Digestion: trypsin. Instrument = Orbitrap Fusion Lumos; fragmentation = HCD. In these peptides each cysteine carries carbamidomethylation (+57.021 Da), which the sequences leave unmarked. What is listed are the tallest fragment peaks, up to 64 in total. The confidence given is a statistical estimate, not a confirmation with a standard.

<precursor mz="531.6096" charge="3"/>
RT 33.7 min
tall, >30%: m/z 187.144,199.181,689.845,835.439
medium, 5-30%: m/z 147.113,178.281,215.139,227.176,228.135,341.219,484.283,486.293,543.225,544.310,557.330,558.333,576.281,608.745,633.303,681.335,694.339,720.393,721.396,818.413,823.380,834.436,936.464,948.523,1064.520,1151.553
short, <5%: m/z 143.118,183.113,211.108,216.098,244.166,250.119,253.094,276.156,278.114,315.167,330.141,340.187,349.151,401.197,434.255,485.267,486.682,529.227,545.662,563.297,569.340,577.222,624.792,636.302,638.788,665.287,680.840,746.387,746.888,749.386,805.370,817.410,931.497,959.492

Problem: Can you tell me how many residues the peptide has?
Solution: The peptide has 13 residues.

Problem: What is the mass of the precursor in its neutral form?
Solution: Multiplying (m/z − 1.00728) by 3 gives a neutral mass of 1591.807 Da.

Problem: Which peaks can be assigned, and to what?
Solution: 147.113 is y_1 +K; 434.255 is y_3 +RM; 563.297 is y_4 +E; 694.339 is y_5 +M; 823.380 is y_6 +E; 936.464 is y_7 +L; 1064.520 is y_8 +Q; 1151.553 is y_9 +S; 576.281 is y_9^2; 633.303 is y_10^2 +N; 689.845 is y_11^2 +L; 746.387 is y_12^2 +L; 215.139 is b_2 +TL; 805.370 is y_6-H2O; 624.792 is y_10-NH3^2; 680.840 is y_11-H2O^2; 681.335 is y_11-NH3^2; 187.144 is a_2; 315.167 is int LNS; 330.141 is int NSQ; 746.888 is y_12^2 isotope

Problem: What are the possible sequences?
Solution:
  TLLNSQLEMERMK - firm
Probably mixed in: LLNYAPLEK, charge 2, m/z 530.81; its peaks: 227.176 is b_2; 276.156 is y_2; 341.219 is b_3; 486.293 is y_4; 557.330 is y_5; 720.393 is y_6; 834.436 is y_7